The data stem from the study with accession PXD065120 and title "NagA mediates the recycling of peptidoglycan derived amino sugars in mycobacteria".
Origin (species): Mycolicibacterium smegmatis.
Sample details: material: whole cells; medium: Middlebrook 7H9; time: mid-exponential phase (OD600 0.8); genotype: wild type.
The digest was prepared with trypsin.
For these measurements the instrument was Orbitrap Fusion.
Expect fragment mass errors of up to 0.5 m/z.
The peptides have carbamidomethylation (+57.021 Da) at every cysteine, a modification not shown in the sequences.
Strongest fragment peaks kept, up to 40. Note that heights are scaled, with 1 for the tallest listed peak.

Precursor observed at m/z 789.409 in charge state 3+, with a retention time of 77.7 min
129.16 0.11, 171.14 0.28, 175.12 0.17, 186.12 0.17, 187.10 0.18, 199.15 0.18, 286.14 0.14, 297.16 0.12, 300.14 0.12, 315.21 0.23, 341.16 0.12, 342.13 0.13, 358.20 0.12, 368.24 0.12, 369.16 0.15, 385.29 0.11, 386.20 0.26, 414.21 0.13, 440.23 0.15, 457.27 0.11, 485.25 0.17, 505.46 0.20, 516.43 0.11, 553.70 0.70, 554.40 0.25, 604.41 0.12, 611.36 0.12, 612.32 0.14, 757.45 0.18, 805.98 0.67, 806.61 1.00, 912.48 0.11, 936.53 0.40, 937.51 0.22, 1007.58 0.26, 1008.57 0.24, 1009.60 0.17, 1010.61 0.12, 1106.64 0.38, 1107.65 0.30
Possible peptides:
- AGADAVVATPPFYVAPHADEVIR, high
Formula: C108H164N28O32
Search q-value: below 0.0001
Protein: Dihydrodipicolinate synthase (MSMEG_0877, A0QQU1)
Species: Mycolicibacterium smegmatis
Fragment annotation:
175.12: y1
516.43: y4
936.53: y8
1007.58: y9
1106.64: y10
553.70: y10++
757.45: y13++
505.46: y13+++
805.98: y14++
129.16: b2
315.21: b4
386.20: b5
485.25: b6
297.16: b4-H2O
368.24: b5-H2O
358.20: a5
457.27: a6
937.51: y8 iso1
1107.65: y10 iso1